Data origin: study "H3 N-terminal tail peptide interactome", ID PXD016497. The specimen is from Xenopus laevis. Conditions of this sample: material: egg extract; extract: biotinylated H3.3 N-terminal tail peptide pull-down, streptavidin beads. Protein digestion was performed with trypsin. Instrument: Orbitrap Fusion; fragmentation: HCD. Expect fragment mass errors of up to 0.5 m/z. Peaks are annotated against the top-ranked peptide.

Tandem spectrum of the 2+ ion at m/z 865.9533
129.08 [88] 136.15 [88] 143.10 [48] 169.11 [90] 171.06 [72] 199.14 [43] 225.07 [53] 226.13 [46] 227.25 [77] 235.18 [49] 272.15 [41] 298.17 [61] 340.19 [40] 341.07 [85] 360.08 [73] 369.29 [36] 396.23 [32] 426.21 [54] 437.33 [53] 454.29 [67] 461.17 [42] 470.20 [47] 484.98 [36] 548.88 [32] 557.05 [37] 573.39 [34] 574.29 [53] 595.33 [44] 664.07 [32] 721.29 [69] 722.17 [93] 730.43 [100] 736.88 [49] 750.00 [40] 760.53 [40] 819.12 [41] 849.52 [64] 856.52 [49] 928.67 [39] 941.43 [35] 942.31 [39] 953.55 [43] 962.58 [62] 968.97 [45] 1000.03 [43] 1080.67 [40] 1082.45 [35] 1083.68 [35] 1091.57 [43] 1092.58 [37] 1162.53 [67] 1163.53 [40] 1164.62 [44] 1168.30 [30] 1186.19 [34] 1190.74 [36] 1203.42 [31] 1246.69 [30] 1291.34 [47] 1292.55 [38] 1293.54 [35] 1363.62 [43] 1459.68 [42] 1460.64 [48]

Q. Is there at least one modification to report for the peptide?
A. No, nothing to report.

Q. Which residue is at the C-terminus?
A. Lysine, symbol K.

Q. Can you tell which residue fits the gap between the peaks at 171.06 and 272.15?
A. Between the peaks lies a gap of 101.09, matching threonine (T), for which the residue mass is 101.05.

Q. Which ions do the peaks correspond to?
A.
- 129.08: y1-H2O
- 143.10: a2
- 171.06: b2
- 272.15: b3
- 369.29: b4
- 461.17: y4
- 574.29: y5
- 721.29: y6
- 730.43: y13^2
- 849.52: y7
- 962.58: y8
- 1091.57: y9
- 1092.58: y9 M+1
- 1162.53: y10
- 1163.53: y10 M+1
- 1459.68: y13

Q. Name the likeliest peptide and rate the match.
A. GLTPAEAELQFLENAK
Estimated probability: 99%